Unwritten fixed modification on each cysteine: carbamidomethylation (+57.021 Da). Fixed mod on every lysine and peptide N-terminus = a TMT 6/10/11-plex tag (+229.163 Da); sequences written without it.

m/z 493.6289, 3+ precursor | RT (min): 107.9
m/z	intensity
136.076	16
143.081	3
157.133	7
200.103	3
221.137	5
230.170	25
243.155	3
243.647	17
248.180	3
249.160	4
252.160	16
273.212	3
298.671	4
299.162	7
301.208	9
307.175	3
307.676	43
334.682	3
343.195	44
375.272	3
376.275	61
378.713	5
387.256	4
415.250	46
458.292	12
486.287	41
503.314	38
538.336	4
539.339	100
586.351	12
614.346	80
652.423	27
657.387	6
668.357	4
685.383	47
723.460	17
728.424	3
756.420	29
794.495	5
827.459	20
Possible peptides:
  ANAQAAALYK (confidence 99%)
Formula: C61[13C]8H113N15[15N]2O18
Theoretical neutral mass: 1477.8659 Da
Intensity explained: 73%
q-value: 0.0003
Observed mass: 1477.865 Da
Order not shown by the fragments: none
Ions assigned: imm Y at 136.08, internal AA at 143.08, internal AQ at 200.10, intact tag at 230.17, a1 at 273.21, b1 at 301.21, y1 at 376.28, a2 at 387.26, b2 at 415.25, a3 at 458.29, b3 at 486.29, y2 at 539.34, a4 at 586.35, b4 at 614.35, y3 at 652.42, a5 at 657.39, b5-NH3 at 668.36, b5 at 685.38, y4 at 723.46, a6 at 728.42, b6 at 756.42, y5 at 794.50, b7 at 827.46

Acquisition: The sample material stems from Homo sapiens. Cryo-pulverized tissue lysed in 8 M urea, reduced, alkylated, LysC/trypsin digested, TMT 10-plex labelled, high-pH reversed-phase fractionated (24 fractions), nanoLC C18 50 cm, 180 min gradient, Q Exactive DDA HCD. The sample: material: lung tissue; clinical group: never-smoker lung adenocarcinoma without EGFR or ALK alteration; extract: tryptic peptides, high-pH reversed-phase fraction, global proteome; fraction: 6. Cleavage enzyme: trypsin. Instrument: Q Exactive, HCD.